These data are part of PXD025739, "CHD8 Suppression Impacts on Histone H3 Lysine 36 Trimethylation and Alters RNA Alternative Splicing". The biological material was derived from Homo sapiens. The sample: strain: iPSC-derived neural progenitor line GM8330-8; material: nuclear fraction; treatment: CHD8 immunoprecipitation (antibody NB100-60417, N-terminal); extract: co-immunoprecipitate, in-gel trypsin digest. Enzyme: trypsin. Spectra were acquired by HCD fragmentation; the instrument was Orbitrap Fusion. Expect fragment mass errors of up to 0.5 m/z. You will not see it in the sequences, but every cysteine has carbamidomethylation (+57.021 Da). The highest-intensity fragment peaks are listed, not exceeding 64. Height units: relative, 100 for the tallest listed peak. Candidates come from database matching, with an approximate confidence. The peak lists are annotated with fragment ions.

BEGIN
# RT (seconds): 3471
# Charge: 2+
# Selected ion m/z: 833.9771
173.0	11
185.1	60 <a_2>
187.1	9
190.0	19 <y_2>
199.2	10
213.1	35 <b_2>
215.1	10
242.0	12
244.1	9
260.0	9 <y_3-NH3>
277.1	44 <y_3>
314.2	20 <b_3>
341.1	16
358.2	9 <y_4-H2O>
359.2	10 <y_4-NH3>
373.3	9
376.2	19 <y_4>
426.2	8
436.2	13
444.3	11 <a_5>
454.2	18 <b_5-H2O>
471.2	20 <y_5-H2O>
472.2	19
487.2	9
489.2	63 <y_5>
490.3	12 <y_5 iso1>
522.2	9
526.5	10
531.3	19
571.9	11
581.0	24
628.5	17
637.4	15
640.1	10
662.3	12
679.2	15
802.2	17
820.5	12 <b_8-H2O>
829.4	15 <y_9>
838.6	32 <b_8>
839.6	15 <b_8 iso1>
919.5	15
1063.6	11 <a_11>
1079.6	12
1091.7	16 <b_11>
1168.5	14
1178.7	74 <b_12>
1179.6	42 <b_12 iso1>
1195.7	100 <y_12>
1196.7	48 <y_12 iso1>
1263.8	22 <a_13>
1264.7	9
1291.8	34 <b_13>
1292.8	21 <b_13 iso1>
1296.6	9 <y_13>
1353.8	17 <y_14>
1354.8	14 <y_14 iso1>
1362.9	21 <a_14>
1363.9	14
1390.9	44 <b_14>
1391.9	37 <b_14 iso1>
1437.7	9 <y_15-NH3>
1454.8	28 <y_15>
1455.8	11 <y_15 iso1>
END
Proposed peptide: VLTGTPLRPGVSIVSGN (confidence 99%)
Mods: none
Elemental formula: C73H127N21O23
Mass error: -1.0 ppm
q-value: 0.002
Source protein: Chromodomain-helicase-DNA-binding protein 8 (CHD8, Q9HCK8)
Protein positions: 205-221
Organism: Homo sapiens
Precursor neutral mass: 1665.940 Da
Cleavage: one end was not made by the enzyme
Residues the ladder does not order: V1-L2, P6-R8, P9-V11, G16-N17